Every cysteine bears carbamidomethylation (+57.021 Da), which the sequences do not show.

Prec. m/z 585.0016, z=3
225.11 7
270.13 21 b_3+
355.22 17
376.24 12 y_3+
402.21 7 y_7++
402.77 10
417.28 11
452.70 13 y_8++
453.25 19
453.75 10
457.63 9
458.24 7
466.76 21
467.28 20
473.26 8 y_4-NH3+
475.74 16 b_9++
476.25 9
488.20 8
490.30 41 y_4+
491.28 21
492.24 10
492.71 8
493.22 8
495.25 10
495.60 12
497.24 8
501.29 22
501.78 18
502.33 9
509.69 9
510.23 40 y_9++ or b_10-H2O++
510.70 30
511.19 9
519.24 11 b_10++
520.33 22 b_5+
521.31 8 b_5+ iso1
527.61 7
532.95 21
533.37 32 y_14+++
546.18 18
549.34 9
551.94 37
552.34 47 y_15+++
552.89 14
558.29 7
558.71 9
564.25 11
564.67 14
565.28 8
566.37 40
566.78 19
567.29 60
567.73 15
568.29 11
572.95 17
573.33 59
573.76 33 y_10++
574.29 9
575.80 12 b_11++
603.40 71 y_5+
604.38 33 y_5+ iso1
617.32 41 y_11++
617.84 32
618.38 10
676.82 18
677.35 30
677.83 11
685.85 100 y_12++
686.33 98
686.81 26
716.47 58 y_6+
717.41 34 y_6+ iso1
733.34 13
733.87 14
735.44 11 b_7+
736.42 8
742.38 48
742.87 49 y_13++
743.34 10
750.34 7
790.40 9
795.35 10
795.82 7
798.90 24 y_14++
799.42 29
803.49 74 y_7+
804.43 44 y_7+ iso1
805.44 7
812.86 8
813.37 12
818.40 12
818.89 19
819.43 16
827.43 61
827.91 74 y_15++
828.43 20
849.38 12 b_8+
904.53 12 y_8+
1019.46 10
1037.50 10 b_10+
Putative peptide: VGLLHSQNTSLINTKK [50%]; VGLLHSQNTSLLNTKK [50%]
Measured neutral mass: 1751.983 Da

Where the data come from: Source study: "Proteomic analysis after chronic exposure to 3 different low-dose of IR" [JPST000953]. Whole-body medaka protein extracts separated by gel electrophoresis and in-gel digested. The peptides result from digestion with trypsin. Fragment m/z values are accurate only to about 0.5.